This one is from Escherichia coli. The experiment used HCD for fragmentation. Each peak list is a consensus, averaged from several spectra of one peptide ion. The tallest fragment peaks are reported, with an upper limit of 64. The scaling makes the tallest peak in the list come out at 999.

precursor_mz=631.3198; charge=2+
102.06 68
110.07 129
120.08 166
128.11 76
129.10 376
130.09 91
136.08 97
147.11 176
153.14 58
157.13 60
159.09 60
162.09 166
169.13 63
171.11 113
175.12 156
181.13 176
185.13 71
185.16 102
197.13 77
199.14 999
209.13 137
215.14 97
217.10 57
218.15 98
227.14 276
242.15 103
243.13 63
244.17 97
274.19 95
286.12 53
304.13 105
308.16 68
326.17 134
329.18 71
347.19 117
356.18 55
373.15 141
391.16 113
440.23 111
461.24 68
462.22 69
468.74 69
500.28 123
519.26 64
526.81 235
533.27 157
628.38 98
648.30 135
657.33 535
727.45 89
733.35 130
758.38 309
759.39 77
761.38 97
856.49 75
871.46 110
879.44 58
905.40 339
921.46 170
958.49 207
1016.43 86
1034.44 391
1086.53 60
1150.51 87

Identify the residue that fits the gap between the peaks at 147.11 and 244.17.
The difference is 97.06, which corresponds to proline (P), residue mass 97.05.

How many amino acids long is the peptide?
The peptide has 11 residues.

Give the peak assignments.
{"y1": 147.11, "y2": 244.17, "y7": 879.44, "y7²⁺": 440.23, "y8²⁺": 468.74, "y9²⁺": 519.26, "b3": 326.17, "y1-H2O": 129.10, "y1-NH3": 130.09, "y2-NH3": 227.14, "b3-H2O": 308.16, "a2": 197.13, "immonium H": 110.07, "immonium W": 159.09}

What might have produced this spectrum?
E[Glu->pyro-Glu]ITGPWQSHPK, firm